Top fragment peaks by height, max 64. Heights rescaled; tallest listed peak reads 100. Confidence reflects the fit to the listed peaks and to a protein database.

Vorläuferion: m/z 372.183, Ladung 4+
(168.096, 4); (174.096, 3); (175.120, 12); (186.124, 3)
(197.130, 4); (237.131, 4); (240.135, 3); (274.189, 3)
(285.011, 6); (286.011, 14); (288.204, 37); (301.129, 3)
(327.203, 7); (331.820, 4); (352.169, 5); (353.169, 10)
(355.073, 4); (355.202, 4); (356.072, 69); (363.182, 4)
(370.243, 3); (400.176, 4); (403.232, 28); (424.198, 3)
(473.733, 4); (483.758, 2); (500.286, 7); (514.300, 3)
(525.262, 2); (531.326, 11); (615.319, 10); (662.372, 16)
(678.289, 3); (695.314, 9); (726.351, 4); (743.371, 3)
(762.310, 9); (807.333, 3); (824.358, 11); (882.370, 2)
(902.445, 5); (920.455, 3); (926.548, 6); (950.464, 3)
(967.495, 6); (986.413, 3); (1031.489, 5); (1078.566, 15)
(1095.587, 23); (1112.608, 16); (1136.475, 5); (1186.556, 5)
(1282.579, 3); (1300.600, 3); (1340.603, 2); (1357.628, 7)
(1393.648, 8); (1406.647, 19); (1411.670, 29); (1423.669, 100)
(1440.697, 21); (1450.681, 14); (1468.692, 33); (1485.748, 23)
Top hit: [Carbamidomethyl]-KNHEEEMKDLR [60%]; K[Carbamidomethyl]NHEEEMKDLR [25%]
The peaks do not settle the modification site.
From protein: Keratin, type I cytoskeletal 10 (KRT10, P13645)
Organism: Homo sapiens
Assignments for the first candidate: y1 (175.120), b1 (186.124), y2 (288.204), b9 3+ (400.176), y3 (403.232), y4-NH3 (514.300), y4 (531.326), y5 (662.372), b5-NH3 (678.289), b5 (695.314), b6-NH3 (807.333), b6 (824.358), y7-H2O (902.445), y7 (920.455), y8-H2O (1031.489), y9 (1186.556), y10-H2O (1282.579), y10 (1300.600)

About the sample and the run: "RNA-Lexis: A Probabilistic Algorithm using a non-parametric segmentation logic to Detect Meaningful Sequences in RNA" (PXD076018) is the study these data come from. Species of origin: Homo sapiens. Digestion protease: trypsin. For these measurements the instrument was Orbitrap Exploris 480. Processing: isotope clusters collapsed and converted to charge 1; other peaks left as measured.